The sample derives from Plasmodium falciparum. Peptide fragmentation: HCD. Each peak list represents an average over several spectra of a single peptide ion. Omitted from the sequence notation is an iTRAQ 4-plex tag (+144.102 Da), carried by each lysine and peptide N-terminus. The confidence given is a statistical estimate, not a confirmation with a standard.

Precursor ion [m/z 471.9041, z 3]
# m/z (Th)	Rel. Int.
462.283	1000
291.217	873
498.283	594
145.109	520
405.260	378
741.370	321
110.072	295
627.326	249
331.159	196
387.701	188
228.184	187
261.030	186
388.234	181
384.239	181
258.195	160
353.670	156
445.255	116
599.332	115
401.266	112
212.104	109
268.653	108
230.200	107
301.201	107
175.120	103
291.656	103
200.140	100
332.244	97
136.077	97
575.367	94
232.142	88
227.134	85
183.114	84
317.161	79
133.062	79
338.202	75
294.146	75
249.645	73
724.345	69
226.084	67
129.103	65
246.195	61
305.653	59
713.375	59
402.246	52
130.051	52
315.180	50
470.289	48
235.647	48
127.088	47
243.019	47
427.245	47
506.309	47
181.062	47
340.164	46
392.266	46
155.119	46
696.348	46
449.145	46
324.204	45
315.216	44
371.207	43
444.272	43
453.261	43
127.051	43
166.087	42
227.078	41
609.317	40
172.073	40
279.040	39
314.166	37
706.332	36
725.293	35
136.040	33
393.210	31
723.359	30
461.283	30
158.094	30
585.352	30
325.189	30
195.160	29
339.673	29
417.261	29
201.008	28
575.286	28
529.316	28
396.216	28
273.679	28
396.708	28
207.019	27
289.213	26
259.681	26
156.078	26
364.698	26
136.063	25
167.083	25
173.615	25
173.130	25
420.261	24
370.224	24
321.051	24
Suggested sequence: IGS(ph)NENIGNK (prob. 99%)
PTMs: phosphorylation on S3; Elemental formula: C50[13C]6H97N16[15N]2O22P; Cleavages seen: 6 of 9
Peaks accounted for: 145.109 is whole tag | 172.073 is int GN | 230.200 is a1 | 258.195 is b1 | 291.217 is y1 | 315.216 is b2 | 384.239 is b3-98 | 388.234 is y2-17 | 405.260 is y2 | 444.272 is y3-18 | 445.255 is y3-17 | 462.283 is y3 | 498.283 is b4-98 | 575.367 is y4 | 627.326 is b5-98 | 741.370 is b6-98